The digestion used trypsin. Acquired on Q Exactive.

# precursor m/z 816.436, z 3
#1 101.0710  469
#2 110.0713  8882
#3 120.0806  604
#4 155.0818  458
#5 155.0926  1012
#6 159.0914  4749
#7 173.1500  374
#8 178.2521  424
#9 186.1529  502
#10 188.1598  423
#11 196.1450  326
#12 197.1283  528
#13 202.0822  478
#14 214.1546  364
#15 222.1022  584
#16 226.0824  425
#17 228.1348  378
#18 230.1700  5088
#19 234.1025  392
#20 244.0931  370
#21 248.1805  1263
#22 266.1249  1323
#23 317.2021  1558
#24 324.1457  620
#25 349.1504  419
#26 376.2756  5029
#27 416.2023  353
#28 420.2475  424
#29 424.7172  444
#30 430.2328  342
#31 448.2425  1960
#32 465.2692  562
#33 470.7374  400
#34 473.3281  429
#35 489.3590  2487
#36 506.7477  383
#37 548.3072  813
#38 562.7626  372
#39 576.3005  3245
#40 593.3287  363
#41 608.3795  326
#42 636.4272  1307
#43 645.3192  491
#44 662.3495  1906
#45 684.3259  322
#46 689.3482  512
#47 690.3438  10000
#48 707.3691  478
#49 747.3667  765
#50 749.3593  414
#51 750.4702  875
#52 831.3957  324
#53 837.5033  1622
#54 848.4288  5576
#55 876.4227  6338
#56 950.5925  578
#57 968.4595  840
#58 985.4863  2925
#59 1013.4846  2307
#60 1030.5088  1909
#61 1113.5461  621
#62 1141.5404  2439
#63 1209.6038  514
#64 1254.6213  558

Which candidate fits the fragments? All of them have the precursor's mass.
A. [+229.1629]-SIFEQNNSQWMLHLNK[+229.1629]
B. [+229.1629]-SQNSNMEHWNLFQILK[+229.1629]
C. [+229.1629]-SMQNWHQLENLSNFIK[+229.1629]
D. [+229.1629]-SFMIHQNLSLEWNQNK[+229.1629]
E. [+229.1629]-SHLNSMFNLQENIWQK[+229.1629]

C - [+229.1629]-SMQNWHQLENLSNFIK[+229.1629]. Totals of matched b and y ions: 2 for A, 3 for B, 15 for C, 2 for D and 2 for E.

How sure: 99%
Fragment annotation:
mz,ion
101.0710,imm(Q)
110.0713,imm(H)
120.0806,imm(F)
159.0914,imm(W)
202.0822,internal-SN
226.0824,internal-EN-H2O
228.1348,internal-NL
230.1700,tag ion
244.0931,internal-EN
266.1249,internal-HQ
317.2021,b1+
324.1457,internal-WH
349.1504,internal-SNF
376.2756,y1+
420.2475,a2+
430.2328,b2-H2O+
448.2425,b2+
489.3590,y2+
548.3072,a3+
562.7626,b7-NH3++
576.3005,b3+
636.4272,y3+
662.3495,a4+
690.3438,b4+
749.3593,b10++
750.4702,y4+
837.5033,y5+
848.4288,a5+
876.4227,b5+
950.5925,y6+
985.4863,a6+
1013.4846,b6+
1113.5461,a7+
1141.5404,b7+
1254.6213,b8+